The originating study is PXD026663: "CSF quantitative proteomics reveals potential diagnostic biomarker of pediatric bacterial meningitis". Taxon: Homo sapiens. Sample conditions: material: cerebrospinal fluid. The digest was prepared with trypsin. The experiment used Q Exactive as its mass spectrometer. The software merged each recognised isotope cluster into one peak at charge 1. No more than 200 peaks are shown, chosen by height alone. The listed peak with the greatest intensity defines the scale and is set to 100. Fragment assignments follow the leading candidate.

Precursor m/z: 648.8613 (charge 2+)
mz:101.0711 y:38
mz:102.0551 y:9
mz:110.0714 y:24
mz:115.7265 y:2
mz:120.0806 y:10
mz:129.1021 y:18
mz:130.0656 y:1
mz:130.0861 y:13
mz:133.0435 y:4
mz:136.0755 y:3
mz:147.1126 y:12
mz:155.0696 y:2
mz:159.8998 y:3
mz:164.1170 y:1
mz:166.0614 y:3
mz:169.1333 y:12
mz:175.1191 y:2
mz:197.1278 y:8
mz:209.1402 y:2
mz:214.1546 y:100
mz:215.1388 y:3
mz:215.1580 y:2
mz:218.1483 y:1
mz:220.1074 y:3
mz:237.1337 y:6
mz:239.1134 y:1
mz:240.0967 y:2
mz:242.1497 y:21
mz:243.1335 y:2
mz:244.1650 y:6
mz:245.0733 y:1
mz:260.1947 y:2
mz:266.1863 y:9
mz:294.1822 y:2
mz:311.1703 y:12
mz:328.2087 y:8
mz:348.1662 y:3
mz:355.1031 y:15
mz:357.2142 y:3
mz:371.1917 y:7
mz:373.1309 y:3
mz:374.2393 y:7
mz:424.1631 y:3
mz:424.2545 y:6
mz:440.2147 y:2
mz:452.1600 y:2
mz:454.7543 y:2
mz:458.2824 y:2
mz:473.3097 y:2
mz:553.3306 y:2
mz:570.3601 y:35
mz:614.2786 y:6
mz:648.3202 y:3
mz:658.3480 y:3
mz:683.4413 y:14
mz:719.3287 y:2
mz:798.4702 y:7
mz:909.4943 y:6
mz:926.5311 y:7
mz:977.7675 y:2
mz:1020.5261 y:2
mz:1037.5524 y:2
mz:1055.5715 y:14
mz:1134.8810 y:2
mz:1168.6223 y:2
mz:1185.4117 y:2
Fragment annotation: 147.1126 = y1; 260.1947 = y2; 374.2393 = y3; 473.3097 = y4; 570.3601 = y5; 683.4413 = y6; 798.4702 = y7; 926.5311 = y8; 1055.5715 = y9; 242.1497 = b2; 371.1917 = b3; 614.2786 = b5; 129.1021 = y1-H2O; 130.0861 = y1-NH3; 357.2142 = y3-NH3; 553.3306 = y5-NH3; 909.4943 = y8-NH3; 1037.5524 = y9-H2O; 101.0711 = a1; 214.1546 = a2; 169.1333 = internal PV-CO; 197.1278 = internal PV; 215.1388 = internal LE-CO; 243.1335 = internal LE; 311.1703 = internal PVN; 424.2545 = internal LPVN; 102.0551 = E immonium; 215.1580 = a2 isotope
Best hit: (+57.02)-ALEQDLPVNIK (confidence 70%)
Measured neutral mass: 1295.708 Da